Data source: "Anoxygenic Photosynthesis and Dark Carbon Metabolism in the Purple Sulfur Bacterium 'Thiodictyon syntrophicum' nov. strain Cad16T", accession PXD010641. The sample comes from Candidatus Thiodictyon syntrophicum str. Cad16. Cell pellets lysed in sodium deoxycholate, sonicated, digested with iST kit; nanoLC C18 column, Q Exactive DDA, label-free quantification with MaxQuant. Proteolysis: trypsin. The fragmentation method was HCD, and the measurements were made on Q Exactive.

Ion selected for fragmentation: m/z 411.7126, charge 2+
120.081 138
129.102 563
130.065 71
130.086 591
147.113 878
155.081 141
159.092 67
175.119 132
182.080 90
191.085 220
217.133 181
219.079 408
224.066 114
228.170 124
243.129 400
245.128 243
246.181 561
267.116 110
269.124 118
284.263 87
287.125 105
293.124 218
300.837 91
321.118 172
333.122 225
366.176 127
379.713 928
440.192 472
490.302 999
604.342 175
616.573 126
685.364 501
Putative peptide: M[+15.9949]ANPFVK (prob. 0.99)
Formula: C37H59N9O10S; Monoisotopic mass: 821.4106 Da; Mass error: +0.1 ppm; Explained intensity: 71%; Cleavages seen: 4 of 6; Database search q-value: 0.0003; Protein: SCP-2 sterol transfer family protein (THSYN_06835, A0A2K8U521); Position in protein: 119-125
Annotation: y4 490.302 | p-CH4SO^2 379.713 | y1 147.113 | y1-NH3 130.086 | y1-H2O 129.102 | y2 246.181 | b2 219.079 | internal PF 245.128 | b3 333.122 | a2 191.085 | internal PF-CO 217.133 | y5 604.342 | b2-CH4SO 155.081 | imm. F 120.081 | b4-CH4SO 366.176 | y2-H2O 228.170 | b3-CH4SO 269.124